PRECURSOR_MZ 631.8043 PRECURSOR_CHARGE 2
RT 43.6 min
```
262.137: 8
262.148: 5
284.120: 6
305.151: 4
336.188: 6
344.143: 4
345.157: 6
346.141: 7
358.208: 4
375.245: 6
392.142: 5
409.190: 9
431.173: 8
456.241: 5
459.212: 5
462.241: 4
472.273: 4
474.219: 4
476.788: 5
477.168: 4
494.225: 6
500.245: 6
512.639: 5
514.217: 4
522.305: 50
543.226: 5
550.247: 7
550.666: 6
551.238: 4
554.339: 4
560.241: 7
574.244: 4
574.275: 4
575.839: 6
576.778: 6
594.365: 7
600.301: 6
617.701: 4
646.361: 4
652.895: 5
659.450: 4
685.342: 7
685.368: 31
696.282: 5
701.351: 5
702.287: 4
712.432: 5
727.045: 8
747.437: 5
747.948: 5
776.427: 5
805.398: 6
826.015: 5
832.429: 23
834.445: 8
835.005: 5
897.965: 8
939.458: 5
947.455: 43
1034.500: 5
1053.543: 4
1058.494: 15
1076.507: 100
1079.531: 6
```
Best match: SVEDFYFLSR (confident, 99%)
Modifications: none | Elemental formula: C59H83N13O18 | Calculated monoisotopic mass: 1261.5979 Da | Cleavages seen: 6 of 9 | Species: Caulobacter vibrioides | Neutral mass: 1261.594 Da | Residues whose order the peaks leave open: S1-V2, F7-L8, S9-R10
Ion assignments:
```
262.137: 8 (unassigned)
262.148: 5 (y2)
284.120: 6 (unassigned)
305.151: 4 (unassigned)
336.188: 6 (unassigned)
344.143: 4 (internal VED)
345.157: 6 (unassigned)
346.141: 7 (unassigned)
358.208: 4 (y3-NH3)
375.245: 6 (unassigned)
392.142: 5 (internal EDF)
409.190: 9 (unassigned)
431.173: 8 (b4)
456.241: 5 (unassigned)
459.212: 5 (unassigned)
462.241: 4 (unassigned)
472.273: 4 (unassigned)
474.219: 4 (unassigned)
476.788: 5 (unassigned)
477.168: 4 (unassigned)
494.225: 6 (unassigned)
500.245: 6 (unassigned)
512.639: 5 (unassigned)
514.217: 4 (unassigned)
522.305: 50 (y4)
543.226: 5 (unassigned)
550.247: 7 (unassigned)
550.666: 6 (unassigned)
551.238: 4 (unassigned)
554.339: 4 (unassigned)
560.241: 7 (b5-H2O)
574.244: 4 (unassigned)
574.275: 4 (unassigned)
575.839: 6 (unassigned)
576.778: 6 (unassigned)
594.365: 7 (unassigned)
600.301: 6 (unassigned)
617.701: 4 (unassigned)
646.361: 4 (unassigned)
652.895: 5 (unassigned)
659.450: 4 (unassigned)
685.342: 7 (unassigned)
685.368: 31 (y5)
696.282: 5 (unassigned)
701.351: 5 (unassigned)
702.287: 4 (unassigned)
712.432: 5 (unassigned)
727.045: 8 (unassigned)
747.437: 5 (unassigned)
747.948: 5 (unassigned)
776.427: 5 (unassigned)
805.398: 6 (unassigned)
826.015: 5 (unassigned)
832.429: 23 (y6)
834.445: 8 (unassigned)
835.005: 5 (unassigned)
897.965: 8 (unassigned)
939.458: 5 (unassigned)
947.455: 43 (y7)
1034.500: 5 (unassigned)
1053.543: 4 (unassigned)
1058.494: 15 (y8-H2O)
1076.507: 100 (y8)
1079.531: 6 (unassigned)
```

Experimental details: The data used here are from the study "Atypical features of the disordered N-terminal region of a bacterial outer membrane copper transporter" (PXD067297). The analysed material came from Caulobacter vibrioides NA1000. Proteolytic enzyme: trypsin. Acquisition was done on timsTOF Pro.